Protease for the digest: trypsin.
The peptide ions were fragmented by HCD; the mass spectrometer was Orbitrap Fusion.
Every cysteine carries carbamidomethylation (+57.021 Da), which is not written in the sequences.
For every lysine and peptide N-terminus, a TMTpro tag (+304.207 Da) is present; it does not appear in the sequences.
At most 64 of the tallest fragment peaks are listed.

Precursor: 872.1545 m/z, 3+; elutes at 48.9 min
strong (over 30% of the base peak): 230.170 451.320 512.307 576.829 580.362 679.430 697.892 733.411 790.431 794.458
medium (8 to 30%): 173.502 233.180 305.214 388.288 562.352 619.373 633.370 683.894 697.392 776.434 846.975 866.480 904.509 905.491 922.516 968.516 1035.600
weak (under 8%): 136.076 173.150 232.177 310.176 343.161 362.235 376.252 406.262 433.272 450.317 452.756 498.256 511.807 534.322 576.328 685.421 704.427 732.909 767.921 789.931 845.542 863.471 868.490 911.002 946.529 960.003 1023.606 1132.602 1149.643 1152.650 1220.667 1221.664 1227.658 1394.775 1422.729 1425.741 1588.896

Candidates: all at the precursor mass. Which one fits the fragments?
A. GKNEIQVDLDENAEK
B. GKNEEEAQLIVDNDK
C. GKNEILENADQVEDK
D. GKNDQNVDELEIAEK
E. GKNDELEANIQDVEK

E fits best. How many b and y ions match? 3 for A, 2 for B, 6 for C, 7 for D and 20 for E.

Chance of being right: 0.99
Annotated peaks: 305.214: cleaved tag, 343.161: internal-QDV, 362.235: b1, 451.320: y1, 452.756: y5-H2O^2, 512.307: b4^2, 562.352: y2-H2O, 576.829: b5^2, 580.362: y2, 633.370: b6^2, 679.430: y3, 697.892: b7^2, 733.411: b8^2, 790.431: b9^2, 794.458: y4, 846.975: b10^2, 866.480: precursor-NH3^3, 904.509: y5-H2O, 905.491: y5-NH3, 911.002: b11^2, 922.516: y5, 960.003: b12-NH3^2, 968.516: b12^2, 1023.606: b4, 1035.600: y6, 1149.643: y7, 1152.650: b5, 1394.775: b7